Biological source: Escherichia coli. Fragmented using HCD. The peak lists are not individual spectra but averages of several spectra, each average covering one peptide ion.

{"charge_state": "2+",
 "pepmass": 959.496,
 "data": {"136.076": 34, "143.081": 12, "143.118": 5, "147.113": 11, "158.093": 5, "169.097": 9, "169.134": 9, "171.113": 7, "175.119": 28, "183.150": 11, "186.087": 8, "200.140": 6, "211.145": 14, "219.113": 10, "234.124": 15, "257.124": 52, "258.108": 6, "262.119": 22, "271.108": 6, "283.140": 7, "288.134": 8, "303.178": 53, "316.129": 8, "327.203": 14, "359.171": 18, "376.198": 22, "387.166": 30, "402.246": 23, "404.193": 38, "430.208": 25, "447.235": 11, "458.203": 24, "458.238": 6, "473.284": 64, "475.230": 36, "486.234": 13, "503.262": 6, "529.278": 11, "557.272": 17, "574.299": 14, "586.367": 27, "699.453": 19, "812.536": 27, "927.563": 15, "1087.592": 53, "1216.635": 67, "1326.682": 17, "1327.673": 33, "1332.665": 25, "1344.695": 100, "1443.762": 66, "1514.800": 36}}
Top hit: AANFAVQEC[+57.0215]DLLIAVGAR (0.99)
Modified residues: carbamidomethylation on C9
Formula: C83H136N24O26S
Calculated monoisotopic mass: 1916.9778 Da
Intensity explained: 80%
Bond coverage: 15 of 17
Interpreted peaks:
1344.695  y12
1216.635  y11
1443.762  y13
473.284  y5
1087.592  y10
303.178  y3
257.124  b3
404.193  b4
1514.800  y14
475.230  b5
1327.673  y12-NH3
387.166  b4-NH3
175.119  y1
586.367  y6
812.536  y8
458.203  b5-NH3
402.246  y4
376.198  a4
262.119  NF internal
699.453  y7
1326.682  y12-H2O
557.272  b6-NH3
927.563  y9
234.124  NF-CO internal
574.299  b6
143.081  b2
447.235  a5
219.113  FA internal
186.087  AN internal
171.113  AV internal
258.108  QE internal
158.093  y1-NH3
143.118  AV-CO internal